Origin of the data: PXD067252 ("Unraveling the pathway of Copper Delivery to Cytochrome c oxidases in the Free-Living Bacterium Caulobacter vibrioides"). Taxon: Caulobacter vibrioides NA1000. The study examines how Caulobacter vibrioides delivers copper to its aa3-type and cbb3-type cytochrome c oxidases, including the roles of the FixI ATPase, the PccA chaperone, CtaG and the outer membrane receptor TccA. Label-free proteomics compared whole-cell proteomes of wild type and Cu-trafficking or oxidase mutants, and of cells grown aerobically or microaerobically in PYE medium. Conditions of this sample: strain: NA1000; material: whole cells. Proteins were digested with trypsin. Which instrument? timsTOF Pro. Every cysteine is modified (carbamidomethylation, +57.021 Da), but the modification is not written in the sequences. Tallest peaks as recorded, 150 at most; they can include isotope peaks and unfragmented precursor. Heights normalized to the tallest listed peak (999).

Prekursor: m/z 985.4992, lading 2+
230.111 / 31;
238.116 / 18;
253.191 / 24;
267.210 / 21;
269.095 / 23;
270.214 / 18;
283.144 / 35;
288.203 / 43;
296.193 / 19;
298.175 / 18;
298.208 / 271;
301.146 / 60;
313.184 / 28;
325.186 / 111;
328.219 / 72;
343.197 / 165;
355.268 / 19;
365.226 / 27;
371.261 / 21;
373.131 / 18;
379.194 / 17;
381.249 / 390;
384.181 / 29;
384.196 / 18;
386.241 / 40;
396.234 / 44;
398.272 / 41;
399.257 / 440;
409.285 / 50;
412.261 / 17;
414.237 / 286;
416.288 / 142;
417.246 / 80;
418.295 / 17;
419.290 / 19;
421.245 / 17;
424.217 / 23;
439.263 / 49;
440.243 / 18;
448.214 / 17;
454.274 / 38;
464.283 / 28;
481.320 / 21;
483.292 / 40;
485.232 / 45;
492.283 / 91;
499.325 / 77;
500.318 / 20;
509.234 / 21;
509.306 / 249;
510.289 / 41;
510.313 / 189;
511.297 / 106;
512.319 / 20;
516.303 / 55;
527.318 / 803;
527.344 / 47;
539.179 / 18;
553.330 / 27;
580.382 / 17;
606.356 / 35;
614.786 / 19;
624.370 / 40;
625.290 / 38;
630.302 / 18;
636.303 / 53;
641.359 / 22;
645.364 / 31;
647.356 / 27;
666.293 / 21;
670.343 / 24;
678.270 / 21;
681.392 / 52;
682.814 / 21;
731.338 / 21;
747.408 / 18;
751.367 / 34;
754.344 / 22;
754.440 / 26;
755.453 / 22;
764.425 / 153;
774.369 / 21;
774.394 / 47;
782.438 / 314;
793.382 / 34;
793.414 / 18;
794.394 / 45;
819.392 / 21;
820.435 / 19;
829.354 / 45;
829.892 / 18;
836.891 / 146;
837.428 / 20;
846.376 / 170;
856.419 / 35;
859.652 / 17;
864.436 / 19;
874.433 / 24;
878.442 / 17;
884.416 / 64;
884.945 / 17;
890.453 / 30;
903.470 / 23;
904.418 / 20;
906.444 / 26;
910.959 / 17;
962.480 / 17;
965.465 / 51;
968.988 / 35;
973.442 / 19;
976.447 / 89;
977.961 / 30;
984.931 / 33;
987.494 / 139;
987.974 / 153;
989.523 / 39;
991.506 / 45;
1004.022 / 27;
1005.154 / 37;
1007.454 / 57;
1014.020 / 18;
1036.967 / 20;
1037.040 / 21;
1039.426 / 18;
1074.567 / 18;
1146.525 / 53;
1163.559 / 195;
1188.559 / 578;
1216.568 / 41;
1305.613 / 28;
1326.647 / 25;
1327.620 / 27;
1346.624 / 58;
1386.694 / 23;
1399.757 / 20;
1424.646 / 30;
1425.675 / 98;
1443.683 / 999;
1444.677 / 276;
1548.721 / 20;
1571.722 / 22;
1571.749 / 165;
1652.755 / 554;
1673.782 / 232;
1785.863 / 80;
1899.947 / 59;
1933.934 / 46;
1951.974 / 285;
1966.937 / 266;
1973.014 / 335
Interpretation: ALITQPGTPGEMEEVEIR (confidence 99%)
Mods: none | Calculated monoisotopic mass: 1968.9826 Da | Precursor mass error: +0.6 ppm | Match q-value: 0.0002 | Protein: 3-methylmercaptopropionyl-CoA ligase (CCNA_01382, A0A0H3C6D9) | Species: Caulobacter vibrioides | Measured neutral mass: 1968.984 Da | Order taken from the database: A1-L2, P9-M12, E14-V15, I17-R18
Fragment annotation:
230.111 int(TQ)
270.214 a3
288.203 y2
298.208 b3
325.186 int(ITQ-H2O)
343.197 int(ITQ)
381.249 b4-H2O
399.257 b4
417.246 y3
499.325 a5
509.306 b5-H2O
510.289 b5-NH3
527.318 b5
606.356 b6-H2O
624.370 b6
636.303 y11-H2O²⁺
645.364 y5
681.392 b7
754.440 a8
764.425 b8-H2O
774.394 y6
782.438 b8
836.891 y15²⁺
884.416 y16-H2O²⁺
1188.559 y10
1346.624 y12
1425.675 y13-H2O
1443.683 y13
1444.677 y13 M+1
1571.749 y14
1785.863 y16